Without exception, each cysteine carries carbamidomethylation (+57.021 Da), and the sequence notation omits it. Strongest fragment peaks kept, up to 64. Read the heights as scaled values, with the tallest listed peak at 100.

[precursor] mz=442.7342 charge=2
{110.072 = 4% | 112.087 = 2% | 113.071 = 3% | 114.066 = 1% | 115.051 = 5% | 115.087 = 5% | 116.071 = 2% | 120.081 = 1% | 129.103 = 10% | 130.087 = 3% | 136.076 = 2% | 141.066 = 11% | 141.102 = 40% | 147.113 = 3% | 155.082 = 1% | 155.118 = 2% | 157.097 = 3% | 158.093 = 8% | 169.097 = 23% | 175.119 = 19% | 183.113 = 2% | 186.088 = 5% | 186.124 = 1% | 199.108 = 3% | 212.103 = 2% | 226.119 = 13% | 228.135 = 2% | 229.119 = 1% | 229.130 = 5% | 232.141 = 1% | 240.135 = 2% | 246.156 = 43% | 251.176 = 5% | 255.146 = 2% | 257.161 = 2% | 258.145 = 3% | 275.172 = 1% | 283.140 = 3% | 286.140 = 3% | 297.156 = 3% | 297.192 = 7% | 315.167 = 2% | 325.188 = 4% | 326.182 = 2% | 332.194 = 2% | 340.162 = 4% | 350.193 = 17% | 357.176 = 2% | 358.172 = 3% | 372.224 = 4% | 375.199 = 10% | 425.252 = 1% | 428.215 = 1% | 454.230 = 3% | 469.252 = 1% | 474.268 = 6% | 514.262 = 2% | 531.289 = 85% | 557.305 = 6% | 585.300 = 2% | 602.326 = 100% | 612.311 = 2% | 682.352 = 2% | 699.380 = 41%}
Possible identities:
  GGAPAGVEAR | 99%
Modified residues: none; Chemical formula: C36H61N13O13; Theoretical neutral mass: 883.4512 Da; Error: +3.0 ppm; Explained intensity: 83%; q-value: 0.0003; Source protein: Mitochondrial carrier homolog 1 (Mtch1, Q791T5); Taxon: Mus musculus; Stretches of unproven order: none
Labelled peaks:
{110.072 = 4% none | 112.087 = 2% R-NH3 immonium | 113.071 = 3% none | 114.066 = 1% none | 115.051 = 5% b2 | 115.087 = 5% none | 116.071 = 2% none | 120.081 = 1% none | 129.103 = 10% GV-CO internal | 130.087 = 3% none | 136.076 = 2% none | 141.066 = 11% none | 141.102 = 40% AP-CO internal | 147.113 = 3% none | 155.082 = 1% none | 155.118 = 2% none | 157.097 = 3% GV internal | 158.093 = 8% a3 | 169.097 = 23% AP internal | 175.119 = 19% y1 | 183.113 = 2% none | 186.088 = 5% b3 | 186.124 = 1% none | 199.108 = 3% none | 212.103 = 2% none | 226.119 = 13% GAP internal | 228.135 = 2% AGV internal | 229.119 = 1% VE internal | 229.130 = 5% y2-NH3 | 232.141 = 1% none | 240.135 = 2% APA internal | 246.156 = 43% y2 | 251.176 = 5% none | 255.146 = 2% a4 | 257.161 = 2% none | 258.145 = 3% none | 275.172 = 1% none | 283.140 = 3% b4 | 286.140 = 3% GVE internal | 297.156 = 3% GAPA internal | 297.192 = 7% none | 315.167 = 2% none | 325.188 = 4% PAGV internal | 326.182 = 2% none | 332.194 = 2% none | 340.162 = 4% none | 350.193 = 17% y7++ | 357.176 = 2% AGVE internal | 358.172 = 3% y3-NH3 | 372.224 = 4% none | 375.199 = 10% y3 | 425.252 = 1% none | 428.215 = 1% none | 454.230 = 3% PAGVE internal | 469.252 = 1% none | 474.268 = 6% y4 | 514.262 = 2% y5-NH3 | 531.289 = 85% y5 | 557.305 = 6% none | 585.300 = 2% y6-NH3 | 602.326 = 100% y6 | 612.311 = 2% none | 682.352 = 2% y7-NH3 | 699.380 = 41% y7}

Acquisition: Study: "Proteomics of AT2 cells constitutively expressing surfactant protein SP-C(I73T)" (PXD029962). The origin of the sample is Mus musculus. Sample conditions: strain: C57BL/6J; material: isolated lung alveolar type 2 cells; genotype: Sftpc I73T knock-in with Emc3 deletion in AT2 cells (I73T/CreERT;Emc3 flox/flox). Protease: trypsin. Precursors were fragmented using HCD; instrument: Q Exactive HF.